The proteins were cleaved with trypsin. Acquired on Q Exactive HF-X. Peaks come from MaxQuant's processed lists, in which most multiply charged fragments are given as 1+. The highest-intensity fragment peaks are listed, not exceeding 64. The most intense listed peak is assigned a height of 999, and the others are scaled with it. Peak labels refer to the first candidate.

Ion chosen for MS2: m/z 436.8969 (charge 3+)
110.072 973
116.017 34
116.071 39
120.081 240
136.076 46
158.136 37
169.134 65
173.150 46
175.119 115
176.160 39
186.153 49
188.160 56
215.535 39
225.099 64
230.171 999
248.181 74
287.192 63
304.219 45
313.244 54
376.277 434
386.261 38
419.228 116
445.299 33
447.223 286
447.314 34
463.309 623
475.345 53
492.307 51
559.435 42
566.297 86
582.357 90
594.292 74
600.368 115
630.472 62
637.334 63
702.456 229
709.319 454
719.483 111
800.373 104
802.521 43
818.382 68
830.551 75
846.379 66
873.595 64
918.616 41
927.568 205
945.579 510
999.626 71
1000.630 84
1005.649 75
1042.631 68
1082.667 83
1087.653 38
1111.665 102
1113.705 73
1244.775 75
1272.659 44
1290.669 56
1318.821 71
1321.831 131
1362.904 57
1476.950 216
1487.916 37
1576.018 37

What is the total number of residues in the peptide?
A total of 7 residues.

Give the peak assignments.
intact tag at 230.17, Imm-H at 110.07, y2 at 463.31, b4 at 709.32, y1 at 376.28, b2 at 447.22, Imm-F at 120.08, a2 at 419.23, y3 at 600.37, y3-H2O at 582.36, a3 at 566.30, b3 at 594.29, a5 at 818.38, b5 at 846.38, HS internal at 225.10, b1 at 287.19, y2-H2O at 445.30

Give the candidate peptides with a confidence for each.
1) [TMT6plex]-GC[Carbamidomethyl]FDHSK[TMT6plex] | 99%

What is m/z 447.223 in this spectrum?
That peak, m/z 447.223, is b2: the first 2 residues (GC), charge 1+.

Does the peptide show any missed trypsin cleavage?
Zero.

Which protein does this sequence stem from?
Surfeit locus protein 1 (SURF1, Q15526), residues 124 to 130.